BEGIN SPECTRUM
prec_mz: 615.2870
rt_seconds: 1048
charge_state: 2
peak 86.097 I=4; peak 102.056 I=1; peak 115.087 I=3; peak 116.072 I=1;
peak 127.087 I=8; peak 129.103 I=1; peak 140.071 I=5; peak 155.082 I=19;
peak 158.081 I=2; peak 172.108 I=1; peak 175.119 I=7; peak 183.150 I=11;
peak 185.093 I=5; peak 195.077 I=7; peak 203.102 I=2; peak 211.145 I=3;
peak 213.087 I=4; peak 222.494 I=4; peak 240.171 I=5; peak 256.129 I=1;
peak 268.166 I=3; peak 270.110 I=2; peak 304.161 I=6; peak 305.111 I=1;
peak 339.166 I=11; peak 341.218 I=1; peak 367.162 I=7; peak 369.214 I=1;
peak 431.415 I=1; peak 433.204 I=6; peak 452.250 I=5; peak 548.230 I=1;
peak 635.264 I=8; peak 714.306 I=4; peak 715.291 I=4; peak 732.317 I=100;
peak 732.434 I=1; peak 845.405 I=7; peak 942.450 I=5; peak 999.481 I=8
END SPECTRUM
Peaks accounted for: y(6) = 732.317, int(GP) = 155.082, int(PL-CO) = 183.150, y(5) = 635.264, int(GP-CO) = 127.087, y(9) = 999.481, b(4)-H2O = 367.162, y(1) = 175.119, y(7) = 845.405, y(3) = 433.204, y(2) = 304.161, y(8) = 942.450, int(PS) = 185.093, immonium L/I = 86.097, b(2)-H2O = 213.087, y(6)-NH3 = 715.291, y(6)-H2O = 714.306, int(GPL) = 268.166, int(PL) = 211.145, a(2) = 203.102, b(3)-H2O = 270.110, a(1) = 102.056, int(TGP) = 256.129, int(TGPL) = 369.214, y(4) = 548.230
Assignment: ETGPLPSDEER
Estimated probability: 99%
Molecular formula: C50H80N14O22
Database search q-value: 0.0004
Taxon: Sordaria macrospora
Precursor neutral mass: 1228.559 Da
Order not shown by the fragments: E1-T2

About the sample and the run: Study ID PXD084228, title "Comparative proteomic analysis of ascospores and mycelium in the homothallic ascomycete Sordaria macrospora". The sample was prepared from Sordaria macrospora. Experimental condition: genotype: wild type; medium: SWG medium. The protease here was trypsin. Acquisition details: instrument Q Exactive HF, fragmentation HCD.